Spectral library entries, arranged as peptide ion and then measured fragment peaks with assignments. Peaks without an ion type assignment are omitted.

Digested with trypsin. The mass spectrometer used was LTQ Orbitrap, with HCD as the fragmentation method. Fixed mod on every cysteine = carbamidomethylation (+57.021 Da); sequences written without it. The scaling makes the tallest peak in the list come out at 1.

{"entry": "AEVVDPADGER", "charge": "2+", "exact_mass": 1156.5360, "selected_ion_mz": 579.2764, "mz_values": [129.113,173.092,175.119,201.087,244.091,300.155,361.184,570.278,644.301,759.330,858.394], "intensity_values": [0.16,0.68,0.42,1.00,0.14,0.43,0.26,0.16,1.00,0.48,0.32], "ion": ["R immonium","a(2)","y(1)","b(2)","int(ADG)","b(3)","y(3)","parent-H2O^2+","y(6)","y(7)","y(8)"]}
Posterior probability: 99%